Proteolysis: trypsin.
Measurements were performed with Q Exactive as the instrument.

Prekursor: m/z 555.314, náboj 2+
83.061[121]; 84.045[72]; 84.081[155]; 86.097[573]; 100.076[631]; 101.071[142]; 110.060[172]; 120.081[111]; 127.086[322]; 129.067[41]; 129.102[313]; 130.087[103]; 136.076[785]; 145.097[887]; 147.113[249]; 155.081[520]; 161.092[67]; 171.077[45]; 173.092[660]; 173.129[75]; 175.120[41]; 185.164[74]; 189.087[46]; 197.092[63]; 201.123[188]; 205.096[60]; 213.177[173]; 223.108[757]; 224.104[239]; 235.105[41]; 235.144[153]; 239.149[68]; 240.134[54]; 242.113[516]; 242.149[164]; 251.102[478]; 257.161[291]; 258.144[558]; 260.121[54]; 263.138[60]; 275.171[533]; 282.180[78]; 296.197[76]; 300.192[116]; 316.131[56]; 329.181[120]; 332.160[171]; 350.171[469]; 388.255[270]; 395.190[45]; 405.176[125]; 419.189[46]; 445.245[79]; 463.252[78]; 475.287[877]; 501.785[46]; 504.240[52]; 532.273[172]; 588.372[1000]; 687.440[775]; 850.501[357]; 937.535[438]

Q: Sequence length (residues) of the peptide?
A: It contains 10 residues.

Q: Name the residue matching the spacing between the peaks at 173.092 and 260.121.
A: They sit 87.029 apart, and that matches serine (S) (residue mass 87.032).

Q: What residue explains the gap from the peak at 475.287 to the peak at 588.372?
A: Spacing 113.085 -> leucine or isoleucine (L/I), residue mass 113.084.

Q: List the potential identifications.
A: {"ATSYVISIQK": 0.99}

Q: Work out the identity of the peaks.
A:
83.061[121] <unknown>; 84.045[72] <Imm-Q-NH3>; 84.081[155] <Imm-K-NH3>; 86.097[573] <Imm-L/I>; 100.076[631] <unknown>; 101.071[142] <Imm-Q>; 110.060[172] <unknown>; 120.081[111] <unknown>; 127.086[322] <unknown>; 129.067[41] <unknown>; 129.102[313] <y1-H2O+>; 130.087[103] <y1-NH3+>; 136.076[785] <Imm-Y>; 145.097[887] <a2+>; 147.113[249] <y1+>; 155.081[520] <b2-H2O+>; 161.092[67] <internal-TS-CO>; 171.077[45] <internal-TS-H2O>; 173.092[660] <b2+>; 173.129[75] <internal-IS-CO>; 175.120[41] <unknown>; 185.164[74] <unknown>; 189.087[46] <internal-TS>; 197.092[63] <unknown>; 201.123[188] <internal-IS>; 205.096[60] <unknown>; 213.177[173] <unknown>; 223.108[757] <internal-SY-CO>; 224.104[239] <unknown>; 235.105[41] <unknown>; 235.144[153] <internal-YV-CO>; 239.149[68] <unknown>; 240.134[54] <unknown>; 242.113[516] <b3-H2O+>; 242.149[164] <internal-IQ>; 251.102[478] <internal-SY>; 257.161[291] <y2-H2O+>; 258.144[558] <y2-NH3+>; 260.121[54] <b3+>; 263.138[60] <internal-YV>; 275.171[533] <y2+>; 282.180[78] <internal-VIS-H2O>; 296.197[76] <unknown>; 300.192[116] <internal-VIS>; 316.131[56] <unknown>; 329.181[120] <internal-SIQ>; 332.160[171] <internal-SYV-H2O>; 350.171[469] <internal-SYV>; 388.255[270] <y3+>; 395.190[45] <unknown>; 405.176[125] <b4-H2O+>; 419.189[46] <unknown>; 445.245[79] <unknown>; 463.252[78] <internal-SYVI>; 475.287[877] <y4+>; 501.785[46] <unknown>; 504.240[52] <b5-H2O+>; 532.273[172] <unknown>; 588.372[1000] <y5+>; 687.440[775] <y6+>; 850.501[357] <y7+>; 937.535[438] <y8+>

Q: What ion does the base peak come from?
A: m/z 588.372 is labelled y5+, which refers to the last 5 residues (ISIQK), charge 1+.

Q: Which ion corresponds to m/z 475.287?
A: The ion y4+ accounts for m/z 475.287: the last 4 residues (SIQK), charge 1+.

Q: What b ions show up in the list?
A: b2 and b3.